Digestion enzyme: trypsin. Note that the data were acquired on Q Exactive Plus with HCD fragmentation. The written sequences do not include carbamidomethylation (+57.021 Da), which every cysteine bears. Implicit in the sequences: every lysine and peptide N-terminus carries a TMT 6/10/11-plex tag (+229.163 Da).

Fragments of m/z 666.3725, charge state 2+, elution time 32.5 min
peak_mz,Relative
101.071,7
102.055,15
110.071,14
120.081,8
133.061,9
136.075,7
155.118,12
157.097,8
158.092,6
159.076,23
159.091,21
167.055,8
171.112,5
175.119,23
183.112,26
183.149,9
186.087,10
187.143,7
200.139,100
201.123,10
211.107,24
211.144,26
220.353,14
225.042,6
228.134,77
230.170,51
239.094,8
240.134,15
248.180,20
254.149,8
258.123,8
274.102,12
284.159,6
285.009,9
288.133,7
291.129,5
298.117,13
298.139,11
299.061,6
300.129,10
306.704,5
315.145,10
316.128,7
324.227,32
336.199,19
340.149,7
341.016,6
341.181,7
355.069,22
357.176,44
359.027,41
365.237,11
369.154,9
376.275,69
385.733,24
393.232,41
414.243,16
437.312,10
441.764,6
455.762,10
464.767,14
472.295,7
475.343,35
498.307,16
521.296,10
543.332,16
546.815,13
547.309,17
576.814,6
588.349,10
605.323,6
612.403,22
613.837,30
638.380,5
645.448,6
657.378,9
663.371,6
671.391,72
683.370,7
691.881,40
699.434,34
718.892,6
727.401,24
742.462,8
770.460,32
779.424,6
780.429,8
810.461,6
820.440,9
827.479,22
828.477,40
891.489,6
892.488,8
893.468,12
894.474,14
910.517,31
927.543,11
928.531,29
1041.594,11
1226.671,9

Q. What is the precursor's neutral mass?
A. 1330.730 Da, found by subtracting 1.00728 from the m/z and multiplying the difference by 2.

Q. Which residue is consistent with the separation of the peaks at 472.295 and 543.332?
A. Peak-to-peak difference 71.037; matches alanine (A), residue mass 71.037.

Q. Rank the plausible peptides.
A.
  EIAQVGTISAN [99%]

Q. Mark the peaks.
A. 101.071 -> Q immonium | 102.055 -> E immonium | 133.061 -> y1+ | 186.087 -> y2-H2O+ | 230.170 -> whole tag | 274.102 -> y3-NH3+ | 291.129 -> y3+ | 472.295 -> b2+ | 543.332 -> b3+ | 671.391 -> b4+ | 742.462 -> a5+ | 770.460 -> b5+ | 810.461 -> b6-NH3+ | 827.479 -> b6+ | 910.517 -> b7-H2O+ | 928.531 -> b7+

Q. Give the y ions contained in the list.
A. y1 and y3.